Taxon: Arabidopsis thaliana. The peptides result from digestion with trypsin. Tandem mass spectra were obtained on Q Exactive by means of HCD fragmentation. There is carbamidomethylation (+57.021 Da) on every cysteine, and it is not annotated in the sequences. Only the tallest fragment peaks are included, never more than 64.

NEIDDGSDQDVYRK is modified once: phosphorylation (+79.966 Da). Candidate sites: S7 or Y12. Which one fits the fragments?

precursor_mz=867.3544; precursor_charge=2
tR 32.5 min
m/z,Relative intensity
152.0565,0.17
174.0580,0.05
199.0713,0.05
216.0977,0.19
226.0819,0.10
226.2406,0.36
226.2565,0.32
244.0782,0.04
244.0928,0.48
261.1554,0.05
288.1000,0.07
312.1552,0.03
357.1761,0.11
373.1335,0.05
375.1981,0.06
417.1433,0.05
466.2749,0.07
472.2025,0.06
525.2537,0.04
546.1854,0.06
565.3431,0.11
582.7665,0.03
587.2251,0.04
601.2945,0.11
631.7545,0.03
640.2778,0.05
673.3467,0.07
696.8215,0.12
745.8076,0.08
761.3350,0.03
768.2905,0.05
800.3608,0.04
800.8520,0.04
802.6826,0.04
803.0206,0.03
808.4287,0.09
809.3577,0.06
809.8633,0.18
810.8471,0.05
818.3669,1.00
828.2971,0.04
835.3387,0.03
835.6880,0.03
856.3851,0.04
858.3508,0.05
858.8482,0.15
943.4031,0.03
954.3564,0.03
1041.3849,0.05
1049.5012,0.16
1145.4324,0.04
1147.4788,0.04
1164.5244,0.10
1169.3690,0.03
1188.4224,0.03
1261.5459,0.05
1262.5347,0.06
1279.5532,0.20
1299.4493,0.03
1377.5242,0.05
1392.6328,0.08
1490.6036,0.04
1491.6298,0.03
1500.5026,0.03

Result: site S7, NEIDDGS(ph)DQDVYRK. y3 at 466.2749, y4 at 565.3431 and y6 at 808.4287 can be explained by S7 but not by Y12.

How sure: 99%
Identified fragments:
216.0977  a2
226.0819  b2-H2O
244.0928  b2
357.1761  b3
466.2749  y3
472.2025  b4
525.2537  y9-H3PO4 2+
565.3431  y4
582.7665  y10-H3PO4 2+
587.2251  b5
631.7545  y10 2+
640.2778  y11-H3PO4 2+
696.8215  y12-H3PO4 2+
745.8076  y12 2+
761.3350  y13-H3PO4 2+
808.4287  y6
818.3669  parent-H3PO4 2+
828.2971  b8-H3PO4
858.3508  parent-H2O 2+
858.8482  parent-NH3 2+
1049.5012  y9-H3PO4
1147.4788  y9
1164.5244  y10-H3PO4
1169.3690  b10
1279.5532  y11-H3PO4
1377.5242  y11
1392.6328  y12-H3PO4
1490.6036  y12